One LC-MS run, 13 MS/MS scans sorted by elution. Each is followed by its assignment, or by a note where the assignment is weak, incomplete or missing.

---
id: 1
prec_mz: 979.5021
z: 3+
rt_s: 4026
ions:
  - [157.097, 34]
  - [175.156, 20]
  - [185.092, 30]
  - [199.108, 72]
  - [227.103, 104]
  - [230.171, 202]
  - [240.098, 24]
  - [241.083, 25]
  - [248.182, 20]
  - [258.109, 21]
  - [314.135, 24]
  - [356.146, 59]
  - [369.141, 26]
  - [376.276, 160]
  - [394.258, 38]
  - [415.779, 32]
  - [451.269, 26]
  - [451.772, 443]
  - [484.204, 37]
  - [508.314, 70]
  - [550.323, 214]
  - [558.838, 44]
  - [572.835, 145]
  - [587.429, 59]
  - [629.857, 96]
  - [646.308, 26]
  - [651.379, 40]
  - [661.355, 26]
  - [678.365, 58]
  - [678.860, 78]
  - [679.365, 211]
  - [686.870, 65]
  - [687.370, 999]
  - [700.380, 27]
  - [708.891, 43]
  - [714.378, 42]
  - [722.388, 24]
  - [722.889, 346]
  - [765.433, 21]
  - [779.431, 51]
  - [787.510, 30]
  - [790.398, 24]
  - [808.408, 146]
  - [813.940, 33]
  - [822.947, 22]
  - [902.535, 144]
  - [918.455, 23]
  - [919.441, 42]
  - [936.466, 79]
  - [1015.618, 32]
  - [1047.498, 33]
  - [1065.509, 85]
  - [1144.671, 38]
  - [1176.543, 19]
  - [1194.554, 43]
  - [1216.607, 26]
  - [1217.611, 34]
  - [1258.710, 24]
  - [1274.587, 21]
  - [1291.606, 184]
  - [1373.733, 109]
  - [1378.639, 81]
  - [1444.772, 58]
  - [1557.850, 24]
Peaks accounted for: {"376.276": "y1+ +K[+229.1629]", "550.323": "y2+ +C[+71.0371]", "679.365": "y3+ +E", "808.408": "y4+ +E", "936.466": "y5+ +Q", "1065.509": "y6+ +E", "1194.554": "y7+ +E", "1291.606": "y8+ +P", "646.308": "y8++", "1378.639": "y9+ +S", "587.429": "b1+ +[+229.1629]-K[+229.1629]", "787.510": "b3+ +AE", "394.258": "b3++", "902.535": "b4+ +D", "451.772": "b4++", "1015.618": "b5+ +I", "508.314": "b5++", "1144.671": "b6+ +E", "572.835": "b6++", "1258.710": "b7+ +N", "629.857": "b7++", "1373.733": "b8+ +D", "687.370": "b8++", "1444.772": "b9+ +A", "722.889": "b9++", "1557.850": "b10+ +L", "779.431": "b10++", "822.947": "b11++ +S", "661.355": "y3-H2O+", "790.398": "y4-H2O+", "918.455": "y5-H2O+", "919.441": "y5-NH3+", "1047.498": "y6-H2O+", "1176.543": "y7-H2O+", "1274.587": "y8-NH3+", "678.365": "b8-H2O++", "678.860": "b8-NH3++", "714.378": "b9-NH3++", "813.940": "b11-H2O++", "157.097": "int(SP-CO)", "185.092": "int(SP)", "199.108": "int(PE-CO)", "227.103": "int(PE)", "240.098": "int(EQ-H2O)", "258.109": "int(EQ)", "314.135": "int(SPE)", "356.146": "int(PEE)", "484.204": "int(PEEQ)", "230.171": "cleaved tag"}
Top candidate: [+229.1629]-K[+229.1629]AEDIENDALSPEEQEEC[+71.0371]K[+229.1629] isolated at M+1
Estimated confidence: highly likely

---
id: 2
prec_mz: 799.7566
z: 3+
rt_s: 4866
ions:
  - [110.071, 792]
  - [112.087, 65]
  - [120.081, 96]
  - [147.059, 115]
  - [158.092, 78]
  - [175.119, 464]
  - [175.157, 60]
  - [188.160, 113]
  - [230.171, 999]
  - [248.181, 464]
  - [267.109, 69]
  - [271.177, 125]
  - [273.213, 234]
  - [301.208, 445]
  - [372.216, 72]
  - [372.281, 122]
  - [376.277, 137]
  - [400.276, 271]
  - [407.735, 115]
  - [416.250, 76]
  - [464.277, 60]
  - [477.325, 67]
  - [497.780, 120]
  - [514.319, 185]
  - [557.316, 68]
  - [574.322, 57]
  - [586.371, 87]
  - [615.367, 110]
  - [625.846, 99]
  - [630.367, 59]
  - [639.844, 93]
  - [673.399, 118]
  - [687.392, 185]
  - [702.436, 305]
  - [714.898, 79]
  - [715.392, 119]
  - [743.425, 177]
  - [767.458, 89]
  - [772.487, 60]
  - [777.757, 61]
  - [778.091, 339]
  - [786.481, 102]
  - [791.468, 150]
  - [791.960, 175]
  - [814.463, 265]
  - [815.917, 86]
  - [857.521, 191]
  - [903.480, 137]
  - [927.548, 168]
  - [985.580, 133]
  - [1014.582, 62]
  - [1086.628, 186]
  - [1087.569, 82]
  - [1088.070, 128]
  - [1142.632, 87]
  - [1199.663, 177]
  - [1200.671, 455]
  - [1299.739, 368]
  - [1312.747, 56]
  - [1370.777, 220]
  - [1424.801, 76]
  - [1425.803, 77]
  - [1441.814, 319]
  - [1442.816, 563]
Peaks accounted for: {"376.277": "y1+ +K[+229.1629]", "477.325": "y2+ +T", "702.436": "y4+ +PQ", "416.250": "b1+ +[+229.1629]-W", "574.322": "b3+ +GT", "903.480": "b6+ +LTD", "777.757": "precursor-CH4SO+++", "112.087": "immonium R-NH3", "230.171": "cleaved tag", "778.091": "precursor-CH4SO+++ M+1"}
Top candidate: [+229.1629]-WGTLTDC[+71.0371]VVM[+15.9949]RDPQTK[+229.1629] isolated at M+2
Estimated confidence: more likely than not

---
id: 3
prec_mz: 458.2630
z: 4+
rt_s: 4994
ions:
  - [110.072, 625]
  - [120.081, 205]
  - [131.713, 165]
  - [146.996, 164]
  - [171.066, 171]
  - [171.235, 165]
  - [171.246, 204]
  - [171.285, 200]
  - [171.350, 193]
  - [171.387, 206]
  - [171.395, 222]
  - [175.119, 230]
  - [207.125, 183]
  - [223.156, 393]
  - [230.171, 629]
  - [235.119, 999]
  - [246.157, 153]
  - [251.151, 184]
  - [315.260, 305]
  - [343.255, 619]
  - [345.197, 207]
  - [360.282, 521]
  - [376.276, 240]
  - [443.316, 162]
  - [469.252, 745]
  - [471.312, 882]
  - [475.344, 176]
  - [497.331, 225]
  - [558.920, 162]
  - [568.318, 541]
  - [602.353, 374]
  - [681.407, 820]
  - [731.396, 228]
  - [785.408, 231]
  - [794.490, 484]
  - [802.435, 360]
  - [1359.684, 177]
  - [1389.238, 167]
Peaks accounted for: {"175.119": "y1+ +R", "469.252": "y5+", "568.318": "y6+ +V", "681.407": "y7+ +I", "794.490": "y8+ +I", "343.255": "b1+ +(+229.16)-L", "471.312": "b2+ +Q", "602.353": "b3+ +M", "731.396": "b4+ +E", "802.435": "b5+ +A", "785.408": "b5-NH3+", "315.260": "a1+", "443.316": "a2+", "207.125": "int(PH-CO)", "223.156": "int(HI-CO)", "235.119": "int(PH)", "251.151": "int(HI)", "110.072": "immonium H", "230.171": "cleaved tag"}
Top candidate: (+229.16)-LQMEAPHIIVGT(-18.01)PGR
Estimated confidence: highly likely
Modified residues: a TMT 6/10/11-plex tag on the N-terminus and dehydration on T12

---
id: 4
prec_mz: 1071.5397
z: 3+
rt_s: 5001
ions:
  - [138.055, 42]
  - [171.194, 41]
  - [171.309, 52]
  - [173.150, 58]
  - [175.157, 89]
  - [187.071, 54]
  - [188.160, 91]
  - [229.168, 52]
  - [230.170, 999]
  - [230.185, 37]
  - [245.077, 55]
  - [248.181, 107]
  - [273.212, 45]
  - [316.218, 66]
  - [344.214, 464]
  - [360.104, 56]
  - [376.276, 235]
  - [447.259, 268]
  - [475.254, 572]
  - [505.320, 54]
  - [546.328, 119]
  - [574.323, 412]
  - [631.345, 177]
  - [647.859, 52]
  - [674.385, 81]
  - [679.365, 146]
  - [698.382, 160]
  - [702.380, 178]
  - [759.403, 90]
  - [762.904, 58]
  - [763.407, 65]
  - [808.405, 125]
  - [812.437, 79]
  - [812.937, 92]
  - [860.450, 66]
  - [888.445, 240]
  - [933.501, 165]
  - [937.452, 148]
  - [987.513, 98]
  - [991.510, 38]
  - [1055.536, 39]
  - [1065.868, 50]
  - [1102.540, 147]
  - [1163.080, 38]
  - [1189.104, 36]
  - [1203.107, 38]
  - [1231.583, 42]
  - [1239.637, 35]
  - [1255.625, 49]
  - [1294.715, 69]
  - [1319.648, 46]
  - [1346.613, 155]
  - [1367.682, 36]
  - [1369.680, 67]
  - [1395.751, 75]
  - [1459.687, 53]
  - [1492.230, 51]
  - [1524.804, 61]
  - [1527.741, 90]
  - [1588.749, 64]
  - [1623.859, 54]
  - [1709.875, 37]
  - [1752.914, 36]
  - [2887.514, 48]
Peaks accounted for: {"376.276": "y1+ +K[+229.1629]", "505.320": "y2+ +E", "679.365": "y3+ +C[+71.0371]", "808.405": "y4+ +E", "937.452": "y5+ +E", "1294.715": "y6+ +K[+229.1629]", "647.859": "y6++", "1395.751": "y7+ +T", "698.382": "y7++", "1524.804": "y8+ +E", "762.904": "y8++", "1623.859": "y9+ +V", "812.437": "y9++", "1752.914": "y10+ +E", "933.501": "y11++ +L", "1055.536": "y13++ +ED", "1255.625": "y17++", "1319.648": "y19++ +GA", "344.214": "b1+ +[+229.1629]-N", "475.254": "b2+ +M", "574.323": "b3+ +V", "631.345": "b4+ +G", "702.380": "b5+ +A", "759.403": "b6+ +G", "888.445": "b7+ +E", "987.513": "b8+ +V", "1102.540": "b9+ +D", "1231.583": "b10+ +E", "1346.613": "b11+ +D", "1459.687": "b12+ +L", "1588.749": "b13+ +E", "316.218": "a1+", "447.259": "a2+", "546.328": "a3+", "674.385": "a5+", "860.450": "a7+", "187.071": "int(GE)", "245.077": "int(DE)", "360.104": "int(DED)", "230.170": "cleaved tag", "763.407": "y8++ M+1", "812.937": "y9++ M+1"}
Top candidate: [+229.1629]-NMVGAGEVDEDLEVETK[+229.1629]EEC[+71.0371]EK[+229.1629] isolated at M+1
Estimated confidence: highly likely

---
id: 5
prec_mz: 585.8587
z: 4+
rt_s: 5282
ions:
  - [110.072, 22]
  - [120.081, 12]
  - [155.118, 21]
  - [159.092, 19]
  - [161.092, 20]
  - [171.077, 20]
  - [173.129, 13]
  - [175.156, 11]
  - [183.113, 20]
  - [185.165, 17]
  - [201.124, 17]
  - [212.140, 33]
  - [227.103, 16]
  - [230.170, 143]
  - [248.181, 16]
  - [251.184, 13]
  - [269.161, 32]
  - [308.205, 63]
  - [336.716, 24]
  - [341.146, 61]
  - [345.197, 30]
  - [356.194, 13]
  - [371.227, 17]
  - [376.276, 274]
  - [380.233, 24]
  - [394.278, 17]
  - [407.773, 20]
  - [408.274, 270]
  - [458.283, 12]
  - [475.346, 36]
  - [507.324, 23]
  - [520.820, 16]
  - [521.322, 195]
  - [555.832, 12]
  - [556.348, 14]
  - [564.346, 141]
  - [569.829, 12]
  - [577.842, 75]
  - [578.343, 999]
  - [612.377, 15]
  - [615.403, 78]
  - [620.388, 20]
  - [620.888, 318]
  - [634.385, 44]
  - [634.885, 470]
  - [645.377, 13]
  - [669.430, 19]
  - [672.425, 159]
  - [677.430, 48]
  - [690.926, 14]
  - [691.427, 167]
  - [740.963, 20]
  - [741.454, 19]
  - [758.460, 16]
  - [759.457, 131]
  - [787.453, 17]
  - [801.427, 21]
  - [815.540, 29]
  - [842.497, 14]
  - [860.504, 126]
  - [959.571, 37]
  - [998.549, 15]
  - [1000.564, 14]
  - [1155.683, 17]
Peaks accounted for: {"376.276": "y1+ +K(+229.16)", "475.346": "y2+ +V", "615.403": "y4+ +GT(-18.01)", "308.205": "y4++", "672.425": "y5+ +G", "336.716": "y5++", "759.457": "y6+ +S", "380.233": "y6++", "860.504": "y7+ +T", "959.571": "y8+ +V", "345.197": "b1+ +(+229.16)-D", "458.283": "b2+ +L", "815.540": "b3+ +K(+229.16)", "408.274": "b3++", "521.322": "b5++ +PE", "1155.683": "b6+ +N", "578.343": "b6++", "634.885": "b7++ +I", "691.427": "b8++ +L", "740.963": "b9++ +V", "741.454": "y6-H2O+", "371.227": "y6-H2O++", "842.497": "y7-H2O+", "569.829": "b6-NH3++", "155.118": "int(T(-18.01)V-CO)", "173.129": "int(VT-CO)", "183.113": "int(T(-18.01)V)", "201.124": "int(VT)", "227.103": "int(PE)", "341.146": "int(PEN)", "230.170": "cleaved tag"}
Top candidate: (+229.16)-DLK(+229.16)PENILVTSGGT(-18.01)VK(+229.16)
Estimated confidence: highly likely
Modified residues: a TMT 6/10/11-plex tag on the N-terminus, a TMT 6/10/11-plex tag on K3, dehydration on T14 and a TMT 6/10/11-plex tag on K16

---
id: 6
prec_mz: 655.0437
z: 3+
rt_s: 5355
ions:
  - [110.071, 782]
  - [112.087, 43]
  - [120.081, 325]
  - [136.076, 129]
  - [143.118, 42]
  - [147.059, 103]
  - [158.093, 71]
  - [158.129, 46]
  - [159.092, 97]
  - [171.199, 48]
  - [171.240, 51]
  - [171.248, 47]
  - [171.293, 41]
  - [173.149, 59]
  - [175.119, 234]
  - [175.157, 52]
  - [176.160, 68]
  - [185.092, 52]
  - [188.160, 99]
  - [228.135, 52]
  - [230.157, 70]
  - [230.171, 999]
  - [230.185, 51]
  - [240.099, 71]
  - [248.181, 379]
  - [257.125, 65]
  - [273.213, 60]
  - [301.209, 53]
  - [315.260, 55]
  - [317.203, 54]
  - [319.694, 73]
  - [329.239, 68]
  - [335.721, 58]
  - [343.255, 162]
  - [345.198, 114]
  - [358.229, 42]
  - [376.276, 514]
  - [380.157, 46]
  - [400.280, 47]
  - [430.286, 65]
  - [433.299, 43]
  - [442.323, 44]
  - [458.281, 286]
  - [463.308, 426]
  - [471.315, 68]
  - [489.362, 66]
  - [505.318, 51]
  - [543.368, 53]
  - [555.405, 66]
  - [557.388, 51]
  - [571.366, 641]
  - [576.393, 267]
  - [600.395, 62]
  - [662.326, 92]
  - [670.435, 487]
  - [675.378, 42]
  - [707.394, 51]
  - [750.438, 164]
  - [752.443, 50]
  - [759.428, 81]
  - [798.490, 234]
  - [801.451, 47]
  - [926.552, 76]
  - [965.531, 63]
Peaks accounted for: {"376.276": "y1+ +K[+229.1629]", "463.308": "y2+ +S", "576.393": "y3+ +L", "750.438": "y4+ +C[+71.0371]", "965.531": "y6+ +SQ", "345.198": "b1+ +[+229.1629]-D", "458.281": "b2+ +L", "571.366": "b3+ +L", "670.435": "b4+ +V", "798.490": "b5+ +Q", "926.552": "b6+ +Q", "317.203": "a1+", "430.286": "a2+", "543.368": "a3+", "230.171": "cleaved tag"}
Top candidate: [+229.1629]-DLLVQQASQC[+71.0371]LSK[+229.1629] isolated at M+1
Estimated confidence: highly likely

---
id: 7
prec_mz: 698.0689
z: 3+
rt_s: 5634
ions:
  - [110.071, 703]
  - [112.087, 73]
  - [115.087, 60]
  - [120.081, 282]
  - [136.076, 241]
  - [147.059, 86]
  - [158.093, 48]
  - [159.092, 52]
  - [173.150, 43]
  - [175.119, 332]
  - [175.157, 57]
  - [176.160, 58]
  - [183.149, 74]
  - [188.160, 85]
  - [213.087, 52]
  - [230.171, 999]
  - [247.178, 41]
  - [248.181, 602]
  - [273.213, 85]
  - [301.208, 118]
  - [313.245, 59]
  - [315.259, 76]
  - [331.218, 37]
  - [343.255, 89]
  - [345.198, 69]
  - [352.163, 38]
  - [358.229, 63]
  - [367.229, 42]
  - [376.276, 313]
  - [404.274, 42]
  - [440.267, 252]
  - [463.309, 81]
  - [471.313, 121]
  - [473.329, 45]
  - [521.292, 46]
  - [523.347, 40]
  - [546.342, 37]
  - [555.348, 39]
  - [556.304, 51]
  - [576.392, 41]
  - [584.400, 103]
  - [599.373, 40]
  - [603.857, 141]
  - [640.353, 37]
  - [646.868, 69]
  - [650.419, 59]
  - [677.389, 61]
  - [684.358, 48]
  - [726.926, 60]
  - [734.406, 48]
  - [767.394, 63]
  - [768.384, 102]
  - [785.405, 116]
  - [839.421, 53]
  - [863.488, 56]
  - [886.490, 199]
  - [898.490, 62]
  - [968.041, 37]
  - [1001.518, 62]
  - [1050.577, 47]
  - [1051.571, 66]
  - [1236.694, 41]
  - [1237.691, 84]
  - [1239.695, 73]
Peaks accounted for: {"175.119": "y1+ +R", "640.353": "y5+", "886.490": "y7+ +FV", "1001.518": "y8+ +N(+0.98)", "301.208": "b1+ +(+229.16)-A", "440.267": "b6++", "546.342": "b8++ +IV", "603.857": "b9++ +N(+0.98)", "677.389": "b10++ +F", "726.926": "b11++ +V", "158.093": "y1-NH3+", "650.419": "b4-NH3+", "273.213": "a1+", "110.071": "immonium H", "112.087": "immonium R-NH3", "120.081": "immonium F", "230.171": "cleaved tag"}
Top candidate: (+229.16)-APIRPDIVN(+0.98)FVHTNLR
Estimated confidence: more likely than not

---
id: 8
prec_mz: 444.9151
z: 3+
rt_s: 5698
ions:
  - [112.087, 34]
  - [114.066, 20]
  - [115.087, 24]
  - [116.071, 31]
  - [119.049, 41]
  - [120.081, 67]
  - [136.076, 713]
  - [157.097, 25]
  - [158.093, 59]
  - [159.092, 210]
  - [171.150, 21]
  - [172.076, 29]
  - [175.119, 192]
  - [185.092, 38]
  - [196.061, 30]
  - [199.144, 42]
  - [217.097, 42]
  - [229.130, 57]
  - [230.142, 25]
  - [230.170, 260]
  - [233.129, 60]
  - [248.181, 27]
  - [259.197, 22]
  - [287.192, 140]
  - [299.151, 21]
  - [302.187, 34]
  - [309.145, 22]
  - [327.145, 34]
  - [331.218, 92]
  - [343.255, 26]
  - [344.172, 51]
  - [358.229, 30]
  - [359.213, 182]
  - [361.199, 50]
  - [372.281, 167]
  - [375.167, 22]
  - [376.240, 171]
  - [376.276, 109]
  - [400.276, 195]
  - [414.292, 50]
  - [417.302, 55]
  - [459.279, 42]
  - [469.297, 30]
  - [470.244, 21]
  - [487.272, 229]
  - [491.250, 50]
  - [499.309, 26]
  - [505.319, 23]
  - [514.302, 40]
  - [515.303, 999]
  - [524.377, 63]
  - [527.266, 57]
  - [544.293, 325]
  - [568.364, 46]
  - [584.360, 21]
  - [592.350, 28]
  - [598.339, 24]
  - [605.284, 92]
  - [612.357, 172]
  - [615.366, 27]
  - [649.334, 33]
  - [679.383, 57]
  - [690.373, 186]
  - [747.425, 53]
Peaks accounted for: {"175.119": "y1+ +R", "361.199": "y2+ +W", "690.373": "y5+ +LS(-18.01)F", "359.213": "b1+ +(+229.16)-E", "487.272": "b2+ +Q", "544.293": "b3+ +G", "158.093": "y1-NH3+", "344.172": "y2-NH3+", "470.244": "b2-NH3+", "527.266": "b3-NH3+", "331.218": "a1+", "459.279": "a2+", "112.087": "immonium R-NH3", "120.081": "immonium F", "159.092": "immonium W", "230.170": "cleaved tag"}
Top candidate: (+229.16)-EQGVLS(-18.01)FWR
Estimated confidence: highly likely
Modified residues: a TMT 6/10/11-plex tag on the N-terminus and dehydration on S6

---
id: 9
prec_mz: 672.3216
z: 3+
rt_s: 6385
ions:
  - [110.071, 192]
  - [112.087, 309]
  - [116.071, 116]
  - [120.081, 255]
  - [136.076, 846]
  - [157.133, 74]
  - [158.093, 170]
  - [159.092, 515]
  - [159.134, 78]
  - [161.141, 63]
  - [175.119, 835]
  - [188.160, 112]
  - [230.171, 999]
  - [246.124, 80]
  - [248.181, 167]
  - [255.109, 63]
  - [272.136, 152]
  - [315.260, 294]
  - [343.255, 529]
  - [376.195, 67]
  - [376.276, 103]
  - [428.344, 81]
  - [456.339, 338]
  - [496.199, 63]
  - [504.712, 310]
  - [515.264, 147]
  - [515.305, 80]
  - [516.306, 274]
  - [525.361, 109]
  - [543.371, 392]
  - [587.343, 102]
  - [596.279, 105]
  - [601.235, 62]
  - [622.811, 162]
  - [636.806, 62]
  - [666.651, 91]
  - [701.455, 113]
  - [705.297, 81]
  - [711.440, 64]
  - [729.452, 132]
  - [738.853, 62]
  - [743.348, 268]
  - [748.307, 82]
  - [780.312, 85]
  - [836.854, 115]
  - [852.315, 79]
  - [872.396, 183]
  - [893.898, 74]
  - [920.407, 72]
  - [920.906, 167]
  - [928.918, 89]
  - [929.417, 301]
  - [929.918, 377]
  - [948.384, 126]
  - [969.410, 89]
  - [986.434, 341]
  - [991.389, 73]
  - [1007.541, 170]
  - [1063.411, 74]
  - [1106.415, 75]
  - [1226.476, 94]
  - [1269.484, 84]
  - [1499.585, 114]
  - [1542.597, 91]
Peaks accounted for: {"175.119": "y1+ +R", "376.195": "y3+ +SN", "596.279": "y5+ +GY", "743.348": "y6+ +F", "872.396": "y7+ +E", "986.434": "y8+ +N", "780.312": "y12++", "836.854": "y13++ +I", "343.255": "b1+ +(+229.16)-L", "456.339": "b2+ +I", "543.371": "b3+ +S", "729.452": "b4+ +W", "158.093": "y1-NH3+", "272.136": "y2-NH3+", "969.410": "y8-NH3+", "1106.415": "y9-NH3+", "1269.484": "y10-NH3+", "1542.597": "y12-NH3+", "525.361": "b3-H2O+", "711.440": "b4-H2O+", "315.260": "a1+", "428.344": "a2+", "701.455": "a4+", "666.651": "precursor-NH3+++", "112.087": "immonium R-NH3", "120.081": "immonium F", "136.076": "immonium Y", "159.092": "immonium W", "230.171": "cleaved tag"}
Top candidate: (+229.16)-LISWYDNEFGYSNR with a sodium ion in place of a proton (+21.982 Da) (unlocalised)
Estimated confidence: highly likely

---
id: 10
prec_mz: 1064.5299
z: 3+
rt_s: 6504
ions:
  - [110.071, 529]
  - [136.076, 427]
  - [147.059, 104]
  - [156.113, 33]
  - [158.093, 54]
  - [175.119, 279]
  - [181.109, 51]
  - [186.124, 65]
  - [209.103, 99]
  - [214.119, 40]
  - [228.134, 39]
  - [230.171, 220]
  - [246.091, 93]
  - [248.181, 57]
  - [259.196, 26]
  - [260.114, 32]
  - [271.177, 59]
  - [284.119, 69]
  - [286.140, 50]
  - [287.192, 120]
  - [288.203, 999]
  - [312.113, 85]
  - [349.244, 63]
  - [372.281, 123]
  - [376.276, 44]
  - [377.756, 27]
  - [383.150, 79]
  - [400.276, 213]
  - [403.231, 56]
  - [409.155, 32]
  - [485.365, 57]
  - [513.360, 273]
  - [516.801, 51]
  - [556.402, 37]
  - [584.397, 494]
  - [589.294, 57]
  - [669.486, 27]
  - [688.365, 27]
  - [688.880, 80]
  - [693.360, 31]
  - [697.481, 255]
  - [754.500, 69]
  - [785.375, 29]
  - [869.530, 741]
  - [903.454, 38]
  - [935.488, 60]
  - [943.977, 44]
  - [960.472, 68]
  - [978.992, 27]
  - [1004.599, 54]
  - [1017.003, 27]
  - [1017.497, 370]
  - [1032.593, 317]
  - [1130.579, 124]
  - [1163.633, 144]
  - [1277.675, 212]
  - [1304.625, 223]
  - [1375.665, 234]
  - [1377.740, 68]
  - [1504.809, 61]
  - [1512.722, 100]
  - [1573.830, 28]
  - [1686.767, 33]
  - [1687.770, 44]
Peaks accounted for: {"175.119": "y1+ +R", "288.203": "y2+ +I", "403.231": "y3+ +D", "589.294": "y5+ +GE", "688.365": "y6+ +V", "903.454": "y8+ +TN", "960.472": "y9+ +G", "1017.497": "y10+ +G", "1130.579": "y11+ +I", "1304.625": "y12+ +C[+71.0371]", "1375.665": "y13+ +A", "1512.722": "y14+ +H", "1686.767": "y15+ +C[+71.0371]", "287.192": "b1+ +[+229.1629]-G", "400.276": "b2+ +L", "513.360": "b3+ +L", "584.397": "b4+ +A", "697.481": "b5+ +L", "754.500": "b6+ +G", "869.530": "b7+ +D", "1032.593": "b8+ +Y", "1163.633": "b9+ +M", "1277.675": "b10+ +N", "1504.809": "b12+ +VQ", "943.977": "b15++ +C[+71.0371]HA", "158.093": "y1-NH3+", "271.177": "y2-NH3+", "785.375": "y7-NH3+", "259.196": "a1+", "372.281": "a2+", "485.365": "a3+", "556.402": "a4+", "669.486": "a5+", "1004.599": "a8+", "181.109": "int(HA-CO)", "186.124": "int(NV-CO)", "209.103": "int(HA)", "214.119": "int(NV)", "228.134": "int(VQ)", "246.091": "int(MN)", "284.119": "int(C[+71.0371]H-CO)", "286.140": "int(LGD)", "312.113": "int(C[+71.0371]H)", "383.150": "int(C[+71.0371]HA)", "409.155": "int(YMN)", "110.071": "immonium H", "136.076": "immonium Y", "230.171": "cleaved tag", "1687.770": "y15+ M+1"}
Top candidate: [+229.1629]-GLLALGDYMNVQC[+71.0371]HAC[+71.0371]IGGTNVGEDIR isolated at M+1
Estimated confidence: highly likely

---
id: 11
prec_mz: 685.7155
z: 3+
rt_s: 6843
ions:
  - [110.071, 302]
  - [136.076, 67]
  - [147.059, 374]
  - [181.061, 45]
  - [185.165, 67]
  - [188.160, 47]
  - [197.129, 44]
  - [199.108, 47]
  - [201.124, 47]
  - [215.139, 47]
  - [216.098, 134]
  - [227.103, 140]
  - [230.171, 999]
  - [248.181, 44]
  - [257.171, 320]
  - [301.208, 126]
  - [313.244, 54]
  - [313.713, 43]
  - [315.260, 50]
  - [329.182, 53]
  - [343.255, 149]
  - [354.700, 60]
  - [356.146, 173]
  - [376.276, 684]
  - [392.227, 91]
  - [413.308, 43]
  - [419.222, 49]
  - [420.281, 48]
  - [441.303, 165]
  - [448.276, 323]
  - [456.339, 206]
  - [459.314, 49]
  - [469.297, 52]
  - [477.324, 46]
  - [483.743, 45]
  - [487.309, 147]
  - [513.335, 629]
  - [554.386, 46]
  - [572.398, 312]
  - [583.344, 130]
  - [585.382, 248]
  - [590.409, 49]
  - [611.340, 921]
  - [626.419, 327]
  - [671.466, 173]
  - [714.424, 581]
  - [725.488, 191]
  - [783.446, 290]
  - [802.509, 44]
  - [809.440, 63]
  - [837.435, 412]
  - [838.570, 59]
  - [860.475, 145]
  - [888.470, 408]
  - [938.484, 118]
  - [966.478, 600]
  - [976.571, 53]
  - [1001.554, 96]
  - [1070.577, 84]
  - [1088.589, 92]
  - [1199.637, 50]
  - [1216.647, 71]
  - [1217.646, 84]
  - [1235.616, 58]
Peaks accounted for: no assignments
Top candidate: no confident match

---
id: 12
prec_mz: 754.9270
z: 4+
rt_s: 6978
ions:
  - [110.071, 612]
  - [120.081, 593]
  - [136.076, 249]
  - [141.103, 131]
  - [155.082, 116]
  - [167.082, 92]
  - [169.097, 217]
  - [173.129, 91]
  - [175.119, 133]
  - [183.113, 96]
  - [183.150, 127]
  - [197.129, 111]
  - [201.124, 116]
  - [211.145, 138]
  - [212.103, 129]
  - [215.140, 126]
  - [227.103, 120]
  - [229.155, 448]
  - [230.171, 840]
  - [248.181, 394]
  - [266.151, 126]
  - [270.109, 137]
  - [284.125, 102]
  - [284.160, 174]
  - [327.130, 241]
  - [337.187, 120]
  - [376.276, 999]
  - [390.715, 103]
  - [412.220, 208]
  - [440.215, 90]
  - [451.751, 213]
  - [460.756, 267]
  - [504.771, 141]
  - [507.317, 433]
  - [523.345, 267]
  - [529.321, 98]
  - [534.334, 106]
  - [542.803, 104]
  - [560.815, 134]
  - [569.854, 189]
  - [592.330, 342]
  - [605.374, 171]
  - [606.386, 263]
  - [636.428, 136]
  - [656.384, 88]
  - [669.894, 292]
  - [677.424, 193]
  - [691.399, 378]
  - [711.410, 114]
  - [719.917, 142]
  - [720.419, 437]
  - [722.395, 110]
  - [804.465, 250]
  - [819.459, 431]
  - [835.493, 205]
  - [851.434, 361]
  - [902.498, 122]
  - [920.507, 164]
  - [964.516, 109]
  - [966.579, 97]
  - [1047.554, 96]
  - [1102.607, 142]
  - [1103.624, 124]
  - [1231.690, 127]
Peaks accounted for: {"376.276": "y1+ +K(+229.16)", "507.317": "y2+ +M", "606.386": "y3+ +V", "677.424": "y4+ +A", "835.493": "y6+ +SA", "1231.690": "y10+", "592.330": "b4+", "691.399": "b5+ +V", "819.459": "b6+ +Q", "920.507": "b7+ +T", "902.498": "b7-H2O+", "1102.607": "b9-H2O+", "270.109": "int(PGD)", "284.125": "int(GPE)", "327.130": "int(PGDG)", "440.215": "int(PGDGI)", "120.081": "immonium F", "230.171": "cleaved tag"}
Top candidate: (+229.16)-FTGGVQTVTLIPGDGIGPEISAAVMK(+229.16)
Estimated confidence: highly likely
Modified residues: a TMT 6/10/11-plex tag on the N-terminus and a TMT 6/10/11-plex tag on K26

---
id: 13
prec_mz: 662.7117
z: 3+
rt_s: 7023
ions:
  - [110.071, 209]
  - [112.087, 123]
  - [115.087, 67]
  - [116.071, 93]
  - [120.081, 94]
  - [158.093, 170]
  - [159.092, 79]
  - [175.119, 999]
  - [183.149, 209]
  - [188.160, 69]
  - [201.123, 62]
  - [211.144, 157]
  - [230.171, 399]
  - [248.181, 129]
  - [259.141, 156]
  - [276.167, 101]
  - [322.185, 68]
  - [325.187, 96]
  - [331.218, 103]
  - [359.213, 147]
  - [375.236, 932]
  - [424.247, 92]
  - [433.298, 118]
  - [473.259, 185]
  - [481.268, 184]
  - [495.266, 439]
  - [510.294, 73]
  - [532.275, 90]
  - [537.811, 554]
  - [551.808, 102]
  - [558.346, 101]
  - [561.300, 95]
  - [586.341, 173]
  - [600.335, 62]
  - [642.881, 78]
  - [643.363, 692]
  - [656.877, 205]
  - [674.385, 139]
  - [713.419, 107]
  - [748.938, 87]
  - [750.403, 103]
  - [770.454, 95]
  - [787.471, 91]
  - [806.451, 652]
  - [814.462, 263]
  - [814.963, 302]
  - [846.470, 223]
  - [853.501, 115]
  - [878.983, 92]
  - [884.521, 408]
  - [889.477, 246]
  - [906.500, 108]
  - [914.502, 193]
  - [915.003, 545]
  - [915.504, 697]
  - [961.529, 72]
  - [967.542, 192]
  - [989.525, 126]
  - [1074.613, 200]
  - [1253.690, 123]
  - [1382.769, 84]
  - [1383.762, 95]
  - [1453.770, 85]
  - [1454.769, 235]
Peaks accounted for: no assignments
Top candidate: none found

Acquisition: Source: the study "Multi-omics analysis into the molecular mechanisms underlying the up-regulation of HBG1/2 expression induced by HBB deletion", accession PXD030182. Derived from Homo sapiens. FASP trypsin digestion, 6-plex TMT labelling, HPLC peptide fractionation, TiO2 phosphopeptide enrichment; nano-LC (EASY-nLC 1000) C18 gradient with formic acid/acetonitrile, Orbitrap Exploris 480, DDA top-15 HCD. The sample: strain: HUDEP2; material: cells; mixed conditions: wild type and HBB knockout. The protease here was trypsin. MS2 fragmentation method: HCD.